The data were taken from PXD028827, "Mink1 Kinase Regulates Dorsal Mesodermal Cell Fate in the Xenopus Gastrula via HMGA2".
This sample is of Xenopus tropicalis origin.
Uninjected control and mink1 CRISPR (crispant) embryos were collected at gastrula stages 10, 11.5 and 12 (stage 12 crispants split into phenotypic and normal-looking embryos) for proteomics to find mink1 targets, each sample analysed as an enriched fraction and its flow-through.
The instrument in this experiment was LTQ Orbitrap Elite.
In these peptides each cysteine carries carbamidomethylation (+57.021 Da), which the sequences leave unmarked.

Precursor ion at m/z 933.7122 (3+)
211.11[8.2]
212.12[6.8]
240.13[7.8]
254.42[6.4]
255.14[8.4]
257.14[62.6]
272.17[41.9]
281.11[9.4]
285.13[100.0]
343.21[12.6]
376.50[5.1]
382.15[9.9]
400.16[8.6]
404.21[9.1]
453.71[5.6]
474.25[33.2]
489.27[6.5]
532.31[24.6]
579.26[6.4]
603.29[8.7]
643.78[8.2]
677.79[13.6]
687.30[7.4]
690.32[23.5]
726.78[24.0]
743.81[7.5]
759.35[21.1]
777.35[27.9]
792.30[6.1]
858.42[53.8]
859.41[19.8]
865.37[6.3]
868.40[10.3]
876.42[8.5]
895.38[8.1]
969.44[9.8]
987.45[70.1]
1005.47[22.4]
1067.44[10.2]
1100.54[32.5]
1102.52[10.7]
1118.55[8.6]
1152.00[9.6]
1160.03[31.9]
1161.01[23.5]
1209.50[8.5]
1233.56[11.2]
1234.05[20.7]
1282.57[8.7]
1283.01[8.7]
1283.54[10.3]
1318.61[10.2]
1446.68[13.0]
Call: HFDS(ph)TGRSSAEGAS(ph)MIEVSSEMAPR, 0.40 / HFDSTGRSS(ph)AEGAS(ph)MIEVSSEMAPR, 0.20 / HFDSTGRS(ph)SAEGAS(ph)MIEVSSEMAPR, 0.20 / HFDST(ph)GRSSAEGAS(ph)MIEVSSEMAPR, 0.10
The doubt is over which residue is modified.
Fragment annotation (best match): 272.17 y2, 343.21 y3, 474.25 y4, 603.29 y5, 690.32 y6, 777.35 y7, 876.42 y8, 1005.47 y9, 1118.55 y10, 285.13 b2, 400.16 b3, 255.14 y2-NH3, 858.42 y8-H2O, 987.45 y9-H2O, 1100.54 y10-H2O, 1318.61 y12-H3PO4, 382.15 b3-H2O, 726.78 b14-H3PO4^2+, 792.30 b15-H3PO4^2+, 257.14 a2, 859.41 y8-H2O iso1